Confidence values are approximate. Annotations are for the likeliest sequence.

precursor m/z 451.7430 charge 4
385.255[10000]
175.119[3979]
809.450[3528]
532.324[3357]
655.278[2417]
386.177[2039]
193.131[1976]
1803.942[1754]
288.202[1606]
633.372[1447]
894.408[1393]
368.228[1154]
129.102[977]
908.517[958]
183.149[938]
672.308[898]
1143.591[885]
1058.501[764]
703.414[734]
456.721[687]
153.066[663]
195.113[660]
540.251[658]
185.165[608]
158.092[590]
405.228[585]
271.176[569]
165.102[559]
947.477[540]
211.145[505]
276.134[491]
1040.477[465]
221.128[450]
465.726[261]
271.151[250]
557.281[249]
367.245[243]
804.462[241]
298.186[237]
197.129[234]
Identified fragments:
* 175.119 = y1 +R
* 288.202 = y2 +L
* 385.255 = y3 +P
* 193.131 = y3++
* 532.324 = y4 +F
* 633.372 = y5 +T
* 386.177 = b3 +DNR
* 540.251 = b5 +PG
* 655.278 = b6 +D
* 465.726 = b8++ +KF
* 1058.501 = b9 +Q
* 158.092 = y1-NH3
* 271.176 = y2-NH3
* 367.245 = y3-H2O
* 368.228 = y3-NH3
* 456.721 = b8-H2O++
* 1803.942 = prec
* 183.149 = internal-PL-CO
* 211.145 = internal-PL
* 271.151 = internal-NR
* 276.134 = internal-FQ
Rank 1: DNRPGDKFQLTFPLR
Confidence in the match: secure, 99%
PTMs: none
Monoisotopic mass: 1802.9428 Da
Precursor mass error: +0.1 ppm
Share of listed intensity explained: 71%
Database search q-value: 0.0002
From protein: Neuronal pentraxin-1 (NPTX1, Q15818)
Protein's organism: Homo sapiens
Measured neutral mass: 1802.943 Da

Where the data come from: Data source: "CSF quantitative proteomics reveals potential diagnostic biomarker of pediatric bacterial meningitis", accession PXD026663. In terms of species, the sample is from Homo sapiens. The sample was digested using trypsin. The mass spectrometer used for acquisition was Q Exactive. Fragments with a clear isotope pattern were recalculated as singly charged ions.